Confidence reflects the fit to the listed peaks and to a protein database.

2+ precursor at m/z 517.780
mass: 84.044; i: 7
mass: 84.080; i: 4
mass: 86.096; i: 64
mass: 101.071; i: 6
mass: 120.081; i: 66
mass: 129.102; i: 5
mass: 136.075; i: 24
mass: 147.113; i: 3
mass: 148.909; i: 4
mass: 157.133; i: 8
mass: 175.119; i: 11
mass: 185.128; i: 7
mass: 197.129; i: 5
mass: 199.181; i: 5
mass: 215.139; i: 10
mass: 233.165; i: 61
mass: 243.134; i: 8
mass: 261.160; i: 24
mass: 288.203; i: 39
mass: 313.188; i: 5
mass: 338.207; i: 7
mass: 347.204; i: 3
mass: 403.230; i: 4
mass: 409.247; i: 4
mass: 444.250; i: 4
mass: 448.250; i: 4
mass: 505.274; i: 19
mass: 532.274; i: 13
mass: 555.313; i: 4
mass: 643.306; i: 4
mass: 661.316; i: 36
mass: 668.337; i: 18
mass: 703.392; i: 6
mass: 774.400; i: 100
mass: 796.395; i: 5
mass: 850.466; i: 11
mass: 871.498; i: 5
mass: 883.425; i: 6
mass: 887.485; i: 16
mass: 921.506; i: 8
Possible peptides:
- FLLEEDLR	near certain
Calculated mass: 1033.5444 Da
Backbone bonds with an ion: 7 of 7
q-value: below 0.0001
Species: Toxoplasma gondii
Peaks accounted for:
mass: 84.044; i: 7; ion: immonium E-H2O
mass: 84.080; i: 4; ion: ?
mass: 86.096; i: 64; ion: immonium L/I
mass: 101.071; i: 6; ion: ?
mass: 120.081; i: 66; ion: immonium F
mass: 129.102; i: 5; ion: ?
mass: 136.075; i: 24; ion: ?
mass: 147.113; i: 3; ion: ?
mass: 148.909; i: 4; ion: ?
mass: 157.133; i: 8; ion: ?
mass: 175.119; i: 11; ion: y1
mass: 185.128; i: 7; ion: ?
mass: 197.129; i: 5; ion: ?
mass: 199.181; i: 5; ion: ?
mass: 215.139; i: 10; ion: int(LE-CO)
mass: 233.165; i: 61; ion: a2
mass: 243.134; i: 8; ion: int(LE)
mass: 261.160; i: 24; ion: b2
mass: 288.203; i: 39; ion: y2
mass: 313.188; i: 5; ion: ?
mass: 338.207; i: 7; ion: ?
mass: 347.204; i: 3; ion: ?
mass: 403.230; i: 4; ion: y3
mass: 409.247; i: 4; ion: ?
mass: 444.250; i: 4; ion: y7^2
mass: 448.250; i: 4; ion: ?
mass: 505.274; i: 19; ion: ?
mass: 532.274; i: 13; ion: y4
mass: 555.313; i: 4; ion: ?
mass: 643.306; i: 4; ion: y5-H2O
mass: 661.316; i: 36; ion: y5
mass: 668.337; i: 18; ion: ?
mass: 703.392; i: 6; ion: ?
mass: 774.400; i: 100; ion: y6
mass: 796.395; i: 5; ion: ?
mass: 850.466; i: 11; ion: ?
mass: 871.498; i: 5; ion: ?
mass: 883.425; i: 6; ion: ?
mass: 887.485; i: 16; ion: y7
mass: 921.506; i: 8; ion: ?

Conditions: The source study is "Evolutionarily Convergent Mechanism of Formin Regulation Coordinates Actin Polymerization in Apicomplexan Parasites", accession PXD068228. Organism(s): Toxoplasma gondii ME49. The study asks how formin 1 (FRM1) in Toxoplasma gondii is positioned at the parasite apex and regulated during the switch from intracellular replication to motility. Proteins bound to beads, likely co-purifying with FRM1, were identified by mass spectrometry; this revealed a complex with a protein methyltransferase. Recorded for this sample: strain: ME49; extract: in-gel tryptic digest. Protease used: trypsin. Acquisition instrument: Orbitrap Eclipse.